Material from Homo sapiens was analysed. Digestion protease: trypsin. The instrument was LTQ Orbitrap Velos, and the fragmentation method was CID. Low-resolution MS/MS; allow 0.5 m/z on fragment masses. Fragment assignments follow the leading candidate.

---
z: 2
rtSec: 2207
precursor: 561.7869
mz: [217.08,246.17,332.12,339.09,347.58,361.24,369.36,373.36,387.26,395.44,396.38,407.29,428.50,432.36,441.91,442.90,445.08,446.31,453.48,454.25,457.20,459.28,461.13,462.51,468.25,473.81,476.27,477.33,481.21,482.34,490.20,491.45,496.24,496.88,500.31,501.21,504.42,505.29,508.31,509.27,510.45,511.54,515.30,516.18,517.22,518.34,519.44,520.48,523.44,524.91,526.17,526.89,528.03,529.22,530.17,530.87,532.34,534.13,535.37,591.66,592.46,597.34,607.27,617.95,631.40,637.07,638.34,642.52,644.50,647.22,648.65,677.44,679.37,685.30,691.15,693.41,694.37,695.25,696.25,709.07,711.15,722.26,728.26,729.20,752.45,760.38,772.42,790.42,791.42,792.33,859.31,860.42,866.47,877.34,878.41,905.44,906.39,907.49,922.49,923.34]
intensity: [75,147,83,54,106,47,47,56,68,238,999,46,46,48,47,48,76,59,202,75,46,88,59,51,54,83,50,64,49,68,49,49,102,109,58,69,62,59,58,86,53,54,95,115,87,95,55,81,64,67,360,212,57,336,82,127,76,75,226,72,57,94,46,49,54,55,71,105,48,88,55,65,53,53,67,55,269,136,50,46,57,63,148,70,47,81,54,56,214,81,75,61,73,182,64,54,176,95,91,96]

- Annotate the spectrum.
  396.38 y7 2+, 526.17 b5, 694.37 y6, 791.42 y7, 906.39 y8, 728.26 b7, 695.25 y6 M+1, 496.24 y4, 907.49 y8 M+1, 518.34 y9 2+, 597.34 y5, 332.12 b3, 792.33 y7 M+1, 217.08 b2, 729.20 b7 M+1

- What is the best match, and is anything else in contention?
  SEDPPTTPIR[Label:13C(6)15N(4)] (0.99)